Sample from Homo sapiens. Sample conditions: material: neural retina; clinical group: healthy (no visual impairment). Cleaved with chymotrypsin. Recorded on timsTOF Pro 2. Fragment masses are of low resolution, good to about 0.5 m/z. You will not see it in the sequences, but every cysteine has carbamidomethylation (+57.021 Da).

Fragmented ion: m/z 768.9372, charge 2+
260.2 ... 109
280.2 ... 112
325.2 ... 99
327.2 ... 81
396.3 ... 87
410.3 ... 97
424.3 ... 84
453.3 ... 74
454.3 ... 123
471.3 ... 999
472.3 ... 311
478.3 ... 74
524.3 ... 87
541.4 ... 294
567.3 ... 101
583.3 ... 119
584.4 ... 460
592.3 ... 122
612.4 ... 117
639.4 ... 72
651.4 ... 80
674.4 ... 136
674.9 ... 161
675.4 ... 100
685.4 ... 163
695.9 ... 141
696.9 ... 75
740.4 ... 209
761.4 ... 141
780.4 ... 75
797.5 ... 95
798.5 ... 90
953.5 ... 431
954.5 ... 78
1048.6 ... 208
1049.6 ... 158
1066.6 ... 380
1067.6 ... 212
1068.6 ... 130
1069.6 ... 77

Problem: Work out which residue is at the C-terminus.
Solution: Q = glutamine.

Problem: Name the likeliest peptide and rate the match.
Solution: {"LGGVTIAQGGVLPNIQ": "99%"}

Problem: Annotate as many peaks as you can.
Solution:
| m/z | ion |
|---|---|
| 260.2 | y2 |
| 471.3 | y4 |
| 584.4 | y5 |
| 327.2 | b4 |
| 541.4 | b6 |
| 612.4 | b7 |
| 953.5 | b11 |
| 1066.6 | b12 |
| 453.3 | y4-H2O |
| 454.3 | y4-NH3 |
| 567.3 | y5-NH3 |
| 410.3 | b5-H2O |
| 524.3 | b6-NH3 |
| 1048.6 | b12-H2O |
| 740.4 | y7 or b8 |
| 797.5 | y8 or b9 |
| 472.3 | y4 13C |
| 954.5 | b11 13C |
| 1067.6 | b12 13C |

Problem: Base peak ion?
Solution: m/z 471.3: y4, the last 4 residues (PNIQ), charge 1+.

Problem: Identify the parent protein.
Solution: Histone H2A type 1-A (H2AC1, Q96QV6), residues 98 to 113 (not unique: other genes encoding it, 2).